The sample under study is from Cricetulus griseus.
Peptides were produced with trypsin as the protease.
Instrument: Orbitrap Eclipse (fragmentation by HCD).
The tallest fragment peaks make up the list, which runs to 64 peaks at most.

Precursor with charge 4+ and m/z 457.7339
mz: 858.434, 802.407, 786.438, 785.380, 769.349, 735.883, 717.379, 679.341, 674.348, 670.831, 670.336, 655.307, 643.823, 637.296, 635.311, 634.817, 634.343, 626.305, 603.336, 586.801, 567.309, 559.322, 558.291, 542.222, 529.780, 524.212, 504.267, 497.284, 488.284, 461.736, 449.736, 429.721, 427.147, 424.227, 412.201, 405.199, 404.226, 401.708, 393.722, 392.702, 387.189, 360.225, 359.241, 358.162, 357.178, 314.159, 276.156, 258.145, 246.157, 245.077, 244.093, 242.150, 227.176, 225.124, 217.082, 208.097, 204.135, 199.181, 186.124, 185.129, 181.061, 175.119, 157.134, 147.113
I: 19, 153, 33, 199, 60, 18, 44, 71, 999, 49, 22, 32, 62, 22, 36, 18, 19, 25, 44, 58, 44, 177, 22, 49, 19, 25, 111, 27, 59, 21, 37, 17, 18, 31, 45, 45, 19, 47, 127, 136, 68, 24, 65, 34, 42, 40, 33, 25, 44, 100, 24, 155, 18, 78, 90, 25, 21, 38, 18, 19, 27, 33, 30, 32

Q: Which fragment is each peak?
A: 147.113 (y1 +K); 204.135 (y2 +G); 360.225 (y4 +GV); 497.284 (y5 +H); 634.343 (y6 +H); 858.434 (y8 +SH); 429.721 (y8^2); 529.780 (y10^2 +SL); 558.291 (y11^2 +G); 586.801 (y12^2 +G); 643.823 (y13^2 +N); 679.341 (y14^2 +A); 735.883 (y15^2 +L); 245.077 (b2 +DE); 358.162 (b3 +I); 186.124 (y2-H2O); 634.817 (y13-H2O^2); 635.311 (y13-NH3^2); 670.336 (y14-H2O^2); 670.831 (y14-NH3^2); 217.082 (a2)

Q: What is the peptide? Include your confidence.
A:
- DEILANGGSLSHHHGVGK, 0.99
Likely interfering peptide: SSHETLNVVEEK, 3+, precursor 457.90. Ions: 276.156 (y2); 405.199 (y3); 504.267 (y4); 542.222 (b5); 603.336 (y5); 655.307 (b6); 717.379 (y6); 769.349 (b7)